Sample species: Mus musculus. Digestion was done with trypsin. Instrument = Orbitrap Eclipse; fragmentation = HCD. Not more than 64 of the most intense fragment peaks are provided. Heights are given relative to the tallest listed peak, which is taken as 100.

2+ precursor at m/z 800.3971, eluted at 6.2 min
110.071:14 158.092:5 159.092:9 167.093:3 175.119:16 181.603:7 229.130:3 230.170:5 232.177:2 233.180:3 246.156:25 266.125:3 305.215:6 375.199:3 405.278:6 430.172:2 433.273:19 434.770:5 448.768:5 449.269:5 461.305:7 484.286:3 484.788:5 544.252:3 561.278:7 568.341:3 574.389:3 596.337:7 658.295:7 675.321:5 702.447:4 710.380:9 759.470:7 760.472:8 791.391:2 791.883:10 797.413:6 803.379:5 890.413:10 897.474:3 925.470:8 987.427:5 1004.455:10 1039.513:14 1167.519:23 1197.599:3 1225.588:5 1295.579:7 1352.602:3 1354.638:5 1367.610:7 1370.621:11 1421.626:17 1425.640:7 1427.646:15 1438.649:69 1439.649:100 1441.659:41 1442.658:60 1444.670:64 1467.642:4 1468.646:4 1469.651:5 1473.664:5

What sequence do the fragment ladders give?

Taking the precursor at m/z 800.3971 with its charge of 2+, we get a neutral mass of 1598.780 Da.

Stepping through the y ions from the C-terminus, beginning from water plus a proton (19.018):
y1 175.119: +156.101 = R
y2 246.156: +71.037 = A
y3 375.199: +129.043 = E
y4 561.278: +186.079 = W
y5 675.321: +114.043 = N
y6 803.379: +128.058 = Q
y7 890.413: +87.034 = S
y8 1004.455: +114.042 = N
y9 1167.519: +163.064 = Y
What remains between the final y ion and the whole peptide (MH+)? 432.27 = Q with the terminal +304.21

The b series goes from the N-terminus, and its starting value is a proton (1.007):
b1 433.273: +432.266 = Q with the terminal +304.21
b2 596.337: +163.064 = Y
b3 710.380: +114.043 = N
b4 797.413: +87.033 = S
b5 925.470: +128.057 = Q
b6 1039.513: +114.043 = N
b7 1225.588: +186.075 = W
b8 1354.638: +129.050 = E
From the final b ion to the whole peptide (MH+ minus water): 227.14 = a gap that could be A + R, or L/I + N, or Q + V

The peptide that matches is (+304.21)-QYNSQNWEAR, with a calculated mass of 1598.776 Da.

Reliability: high
Annotation:
m/z 158.092: y1-NH3
m/z 159.092: imm W
m/z 175.119: y1
m/z 229.130: y2-NH3
m/z 246.156: y2
m/z 305.215: tag ion
m/z 375.199: y3
m/z 405.278: a1
m/z 430.172: int. NWE
m/z 433.273: b1
m/z 544.252: y4-NH3
m/z 561.278: y4
m/z 568.341: a2
m/z 596.337: b2
m/z 658.295: y5-NH3
m/z 675.321: y5
m/z 710.380: b3
m/z 791.391: precursor-H2O++
m/z 791.883: precursor-NH3++
m/z 797.413: b4
m/z 803.379: y6
m/z 890.413: y7
m/z 897.474: a5
m/z 925.470: b5
m/z 987.427: y8-NH3
m/z 1004.455: y8
m/z 1039.513: b6
m/z 1167.519: y9
m/z 1197.599: a7
m/z 1225.588: b7
m/z 1354.638: b8